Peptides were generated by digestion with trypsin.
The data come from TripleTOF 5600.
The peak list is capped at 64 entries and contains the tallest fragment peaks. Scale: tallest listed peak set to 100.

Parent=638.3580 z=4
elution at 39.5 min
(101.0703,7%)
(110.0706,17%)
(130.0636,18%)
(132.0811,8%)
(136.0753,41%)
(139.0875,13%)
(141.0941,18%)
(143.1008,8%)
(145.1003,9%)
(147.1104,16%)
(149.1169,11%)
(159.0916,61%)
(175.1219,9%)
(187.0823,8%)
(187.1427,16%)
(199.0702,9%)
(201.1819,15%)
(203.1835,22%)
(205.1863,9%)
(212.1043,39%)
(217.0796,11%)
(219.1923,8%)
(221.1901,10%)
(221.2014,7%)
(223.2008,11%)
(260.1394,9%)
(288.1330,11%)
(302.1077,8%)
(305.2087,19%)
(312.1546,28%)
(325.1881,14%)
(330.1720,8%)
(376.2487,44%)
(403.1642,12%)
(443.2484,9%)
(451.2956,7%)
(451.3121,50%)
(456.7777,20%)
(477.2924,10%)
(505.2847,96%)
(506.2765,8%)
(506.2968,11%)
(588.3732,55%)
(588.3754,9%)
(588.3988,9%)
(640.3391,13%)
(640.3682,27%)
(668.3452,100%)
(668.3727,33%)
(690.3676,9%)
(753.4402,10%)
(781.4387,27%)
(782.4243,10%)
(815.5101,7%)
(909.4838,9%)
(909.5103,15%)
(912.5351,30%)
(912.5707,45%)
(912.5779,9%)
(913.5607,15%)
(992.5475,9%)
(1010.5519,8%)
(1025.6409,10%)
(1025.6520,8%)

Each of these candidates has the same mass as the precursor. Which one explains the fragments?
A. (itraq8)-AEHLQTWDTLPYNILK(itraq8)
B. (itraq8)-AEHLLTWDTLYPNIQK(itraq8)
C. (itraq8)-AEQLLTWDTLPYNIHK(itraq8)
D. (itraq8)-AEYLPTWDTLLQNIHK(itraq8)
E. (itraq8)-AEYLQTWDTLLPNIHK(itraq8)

The answer is (itraq8)-AEYLQTWDTLLPNIHK(itraq8), option E.

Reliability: firm, 99%
Peak labels: 668.3452 is b3+; 505.2847 is b2+; 159.0916 is imm W; 451.3121 is y1+; 912.5707 is y5+; 376.2487 is b1+; 136.0753 is imm Y; 212.1043 is internal PN; 781.4387 is b4+; 640.3682 is a3+; 456.7777 is y5++; 110.0706 is imm H; 909.5103 is b5+; 325.1881 is internal LPN; 288.1330 is internal TW; 217.0796 is internal DT; 1025.6409 is y6+; 477.2924 is a2+; 753.4402 is a4+; 260.1394 is internal TW-CO; 992.5475 is b6-H2O+; 588.3754 is y2+; 199.0702 is internal DT-H2O; 443.2484 is internal DTLL; 1010.5519 is b6+; 815.5101 is y4+; 101.0703 is imm Q